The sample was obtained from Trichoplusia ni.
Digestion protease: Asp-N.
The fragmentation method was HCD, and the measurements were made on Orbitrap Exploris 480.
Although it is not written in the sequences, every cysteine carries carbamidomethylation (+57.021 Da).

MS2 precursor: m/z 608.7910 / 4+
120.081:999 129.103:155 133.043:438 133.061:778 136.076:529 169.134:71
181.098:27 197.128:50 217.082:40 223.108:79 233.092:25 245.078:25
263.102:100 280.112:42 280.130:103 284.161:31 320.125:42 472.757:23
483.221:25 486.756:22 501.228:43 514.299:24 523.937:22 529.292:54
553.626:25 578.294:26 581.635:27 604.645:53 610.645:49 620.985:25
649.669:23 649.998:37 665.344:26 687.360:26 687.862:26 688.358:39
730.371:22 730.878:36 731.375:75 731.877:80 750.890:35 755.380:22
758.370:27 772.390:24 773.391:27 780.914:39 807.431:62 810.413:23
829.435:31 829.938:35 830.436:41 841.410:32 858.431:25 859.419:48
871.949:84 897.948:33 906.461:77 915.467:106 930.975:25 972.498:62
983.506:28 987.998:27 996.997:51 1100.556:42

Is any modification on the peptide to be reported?
None to report.

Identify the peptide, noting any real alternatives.
DEKQKETIQSKNALESYCFN (99%)

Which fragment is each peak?
120.08 [imm(F)], 133.04 [imm(C(cam))], 133.06 [y1], 136.08 [imm(Y)], 217.08 [a2], 245.08 [b2], 263.10 [y2-NH3], 280.13 [y2], 483.22 [b4-H2O], 486.76 [b8^2], 501.23 [b4], 514.30 [internal EKQK], 581.64 [b15^3], 610.65 [b16^3], 730.37 [a6], 750.89 [b13^2], 758.37 [b6], 807.43 [b14^2], 841.41 [b7-H2O], 859.42 [b7], 871.95 [b15^2], 906.46 [b16-H2O^2], 915.47 [b16^2], 972.50 [b8], 988.00 [b17-H2O^2], 997.00 [b17^2], 1100.56 [b9]

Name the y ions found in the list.
y1 and y2.

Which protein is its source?
Heat shock 70 kDa protein cognate 4 (LOC113506423, A0A7E5WY23), residues 531 to 550 (not unique: other genes encoding it, 2).